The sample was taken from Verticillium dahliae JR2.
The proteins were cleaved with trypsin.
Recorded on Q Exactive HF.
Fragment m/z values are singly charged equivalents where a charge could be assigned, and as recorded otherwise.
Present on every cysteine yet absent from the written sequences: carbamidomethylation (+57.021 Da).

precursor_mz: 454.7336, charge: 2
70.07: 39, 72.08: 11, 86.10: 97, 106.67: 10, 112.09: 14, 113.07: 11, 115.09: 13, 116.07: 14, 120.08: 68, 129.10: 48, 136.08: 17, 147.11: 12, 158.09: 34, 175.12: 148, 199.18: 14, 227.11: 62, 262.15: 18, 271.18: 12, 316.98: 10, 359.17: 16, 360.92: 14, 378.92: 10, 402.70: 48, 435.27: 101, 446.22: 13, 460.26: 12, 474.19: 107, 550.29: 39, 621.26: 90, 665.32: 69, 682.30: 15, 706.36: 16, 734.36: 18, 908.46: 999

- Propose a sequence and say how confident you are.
  SRDDFLR [99%]

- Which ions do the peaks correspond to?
  - 908.46: precursor+
- 175.12: y1+
- 474.19: b4+
- 435.27: y3+
- 86.10: imm. L/I
- 621.26: b5+
- 665.32: y5+
- 120.08: imm. F
- 227.11: b2-NH3+
- 402.70: y6-NH3++
- 550.29: y4+
- 158.09: y1-NH3+
- 359.17: b3+
- 112.09: imm. R-NH3
- 446.22: precursor-NH3++
- 271.18: y2-NH3+

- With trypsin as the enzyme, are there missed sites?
  The chain stayed uncut after R2, which makes 1.

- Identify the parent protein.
  60S ribosomal protein L21-A (BJF96_g8705, A0A2J8DQX4), residues 101 to 107.

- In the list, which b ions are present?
  b3, b4 and b5.